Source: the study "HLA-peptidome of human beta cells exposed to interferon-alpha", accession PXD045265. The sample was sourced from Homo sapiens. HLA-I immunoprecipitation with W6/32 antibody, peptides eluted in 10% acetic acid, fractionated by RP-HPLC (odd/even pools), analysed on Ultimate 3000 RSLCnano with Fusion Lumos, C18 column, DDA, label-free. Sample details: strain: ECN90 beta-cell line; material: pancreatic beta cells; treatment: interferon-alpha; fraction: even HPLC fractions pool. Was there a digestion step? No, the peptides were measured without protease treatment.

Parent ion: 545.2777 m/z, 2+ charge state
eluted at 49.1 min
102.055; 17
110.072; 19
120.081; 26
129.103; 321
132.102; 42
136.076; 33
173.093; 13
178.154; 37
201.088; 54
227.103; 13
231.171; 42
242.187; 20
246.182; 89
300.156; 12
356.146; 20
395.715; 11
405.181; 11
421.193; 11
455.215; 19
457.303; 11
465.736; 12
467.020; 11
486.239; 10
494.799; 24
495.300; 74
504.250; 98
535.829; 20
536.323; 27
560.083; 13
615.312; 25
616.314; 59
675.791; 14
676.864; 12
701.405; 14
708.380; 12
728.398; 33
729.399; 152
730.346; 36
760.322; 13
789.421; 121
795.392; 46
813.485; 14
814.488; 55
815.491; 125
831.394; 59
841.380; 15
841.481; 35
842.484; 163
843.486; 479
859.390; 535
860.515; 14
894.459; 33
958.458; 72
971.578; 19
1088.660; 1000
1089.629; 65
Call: M(+15.99)EKVPEEVL (99%)
Elemental formula: C47H80N10O17S; Theoretical neutral mass: 1088.5424 Da; Precursor mass error: -1.4 ppm; Backbone bonds with an ion: 5 of 8; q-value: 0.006; Source protein: 3'-5' exoribonuclease HELZ2 (HELZ2, Q9BYK8); Taxon: Homo sapiens; Precursor neutral mass: 1088.541 Da; Residues the ladder does not order: M1-K3, P5-E6
Peak identities: y1 132.102; y2 231.171; b3 405.181; b4 504.250; b6 730.346; b7 859.390; b8 958.458; b4-H2O 486.239; b7-CH4SO 795.392; b7-H2O 841.380; b7-H2O++ 421.193; b8-CH4SO 894.459; a7 831.394; internal-PEE 356.146; internal-VPEE 455.215; immonium E 102.055